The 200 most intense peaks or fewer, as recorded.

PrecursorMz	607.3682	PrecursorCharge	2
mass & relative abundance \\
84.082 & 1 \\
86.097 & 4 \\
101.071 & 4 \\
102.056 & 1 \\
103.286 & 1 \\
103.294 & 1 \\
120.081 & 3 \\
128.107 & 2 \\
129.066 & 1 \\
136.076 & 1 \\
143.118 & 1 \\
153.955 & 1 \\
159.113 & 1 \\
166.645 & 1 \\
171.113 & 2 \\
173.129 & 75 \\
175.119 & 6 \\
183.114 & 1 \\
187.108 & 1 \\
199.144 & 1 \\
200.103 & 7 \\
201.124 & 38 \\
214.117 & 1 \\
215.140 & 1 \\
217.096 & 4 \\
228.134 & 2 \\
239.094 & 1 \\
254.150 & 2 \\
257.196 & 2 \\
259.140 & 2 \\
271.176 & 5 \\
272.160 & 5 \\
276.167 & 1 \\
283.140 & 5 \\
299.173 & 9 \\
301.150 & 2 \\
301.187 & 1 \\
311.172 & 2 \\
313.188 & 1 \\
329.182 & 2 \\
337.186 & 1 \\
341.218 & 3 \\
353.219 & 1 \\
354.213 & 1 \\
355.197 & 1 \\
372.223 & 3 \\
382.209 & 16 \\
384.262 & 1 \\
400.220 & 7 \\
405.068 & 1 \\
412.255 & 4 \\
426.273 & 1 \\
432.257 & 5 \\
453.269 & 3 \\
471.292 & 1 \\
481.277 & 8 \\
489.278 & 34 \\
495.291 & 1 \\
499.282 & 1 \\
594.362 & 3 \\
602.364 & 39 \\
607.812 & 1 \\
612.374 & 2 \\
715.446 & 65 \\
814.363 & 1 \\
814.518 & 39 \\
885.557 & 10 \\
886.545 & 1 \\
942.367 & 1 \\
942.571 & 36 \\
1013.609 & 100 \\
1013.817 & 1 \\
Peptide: TVAGAVILGGVTR
Est. probability: 99%
Chemical formula: C53H96N16O16
Calculated monoisotopic mass: 1212.7190 Da
Backbone bonds with an ion: 10 of 12
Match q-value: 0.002
Order not shown by the fragments: T1-V2, G10-V11
What each peak is: 86.097 (immonium L/I) | 101.071 (internal AG-CO) | 129.066 (internal AG) | 143.118 (internal VA-CO) | 171.113 (internal VA) | 173.129 (a2+) | 175.119 (y1+) | 183.114 (b2-H2O+) | 200.103 (internal AGA) | 201.124 (b2+) | 214.117 (internal GGV) | 228.134 (internal VAG) | 254.150 (b3-H2O+) | 259.140 (y2-NH3+) | 272.160 (b3+) | 276.167 (y2+) | 299.173 (internal VAGA) | 301.187 (a4+) | 311.172 (b4-H2O+) | 329.182 (b4+) | 341.218 (internal GAVI) | 372.223 (a5+) | 382.209 (b5-H2O+) | 400.220 (b5+) | 432.257 (y4+) | 471.292 (a6+) | 481.277 (b6-H2O+) | 489.278 (y5+) | 499.282 (b6+) | 594.362 (b7-H2O+) | 602.364 (y6+) | 612.374 (b7+) | 715.446 (y7+) | 814.518 (y8+) | 885.557 (y9+) | 942.571 (y10+) | 1013.609 (y11+)

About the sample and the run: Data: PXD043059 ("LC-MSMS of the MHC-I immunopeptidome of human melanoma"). Sample: Homo sapiens. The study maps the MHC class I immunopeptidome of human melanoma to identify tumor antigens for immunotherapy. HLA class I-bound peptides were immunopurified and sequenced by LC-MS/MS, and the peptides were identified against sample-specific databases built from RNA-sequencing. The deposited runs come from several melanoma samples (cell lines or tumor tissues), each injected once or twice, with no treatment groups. Experimental condition: extract: MHC class I immunoprecipitated peptides. The peptides were measured without protease digestion. MS instrument: orbitrap.